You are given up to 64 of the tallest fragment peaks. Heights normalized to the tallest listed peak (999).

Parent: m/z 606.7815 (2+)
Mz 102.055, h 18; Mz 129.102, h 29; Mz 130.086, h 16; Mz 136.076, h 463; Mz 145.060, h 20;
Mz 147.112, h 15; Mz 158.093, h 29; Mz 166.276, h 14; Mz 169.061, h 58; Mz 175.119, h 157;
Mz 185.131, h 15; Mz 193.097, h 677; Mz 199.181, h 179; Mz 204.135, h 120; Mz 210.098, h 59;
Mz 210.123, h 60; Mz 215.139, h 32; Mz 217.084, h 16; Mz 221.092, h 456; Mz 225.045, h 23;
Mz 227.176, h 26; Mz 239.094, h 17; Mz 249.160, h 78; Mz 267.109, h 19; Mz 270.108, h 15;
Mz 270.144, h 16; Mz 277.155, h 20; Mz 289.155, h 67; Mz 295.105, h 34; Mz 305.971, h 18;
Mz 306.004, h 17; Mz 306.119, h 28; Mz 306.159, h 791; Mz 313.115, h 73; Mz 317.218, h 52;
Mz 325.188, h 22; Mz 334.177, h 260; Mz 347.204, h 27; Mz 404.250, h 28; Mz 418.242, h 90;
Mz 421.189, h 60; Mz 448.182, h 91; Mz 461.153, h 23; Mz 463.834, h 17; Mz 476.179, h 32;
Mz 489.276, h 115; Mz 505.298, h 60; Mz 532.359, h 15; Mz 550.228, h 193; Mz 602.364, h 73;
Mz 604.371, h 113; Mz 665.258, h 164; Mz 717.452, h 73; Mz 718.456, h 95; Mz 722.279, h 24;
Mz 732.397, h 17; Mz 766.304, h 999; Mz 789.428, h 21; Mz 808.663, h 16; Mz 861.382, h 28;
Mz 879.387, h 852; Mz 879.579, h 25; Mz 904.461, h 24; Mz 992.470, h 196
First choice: GYIITDEDMR 0.99
Molecular formula: C51H81N13O19S
Calculated mass: 1211.5492 Da
Error: -0.7 ppm
Share of listed intensity explained: 76%
Bonds covered: 8 of 9
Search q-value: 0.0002
Organism: Clostridioides difficile
Neutral mass: 1211.548 Da
Stretches of unproven order: G1-Y2
Marked peaks: {"102.055": "imm(E)", "136.076": "imm(Y)", "158.093": "y1-NH3", "175.119": "y1", "193.097": "a2", "199.181": "internal II-CO", "215.139": "internal IT", "217.084": "internal TD", "221.092": "b2", "227.176": "internal II", "249.160": "internal YI-CO", "277.155": "internal YI", "306.159": "y2", "334.177": "b3", "421.189": "y3", "461.153": "internal TDED", "550.228": "y4", "665.258": "y5", "766.304": "y6", "861.382": "y7-H2O", "879.387": "y7", "992.470": "y8"}
Another precursor seems to contribute: EGSGYIVTSIGK (2+), giving y1 147.112, y2 204.135, y3 317.218, y4 404.250, y5 505.298, y7 717.452

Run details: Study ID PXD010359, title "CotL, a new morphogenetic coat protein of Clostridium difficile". Species: Clostridioides difficile 630. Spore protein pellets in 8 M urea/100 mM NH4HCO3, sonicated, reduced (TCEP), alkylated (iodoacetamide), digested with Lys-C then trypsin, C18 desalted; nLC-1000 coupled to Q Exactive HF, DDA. Sample details: strain: 630; material: spores; extract: total spore proteins, urea 8 M. Digestion enzyme: trypsin. Mass spectrometer: Q Exactive HF. Fragmentation method: HCD.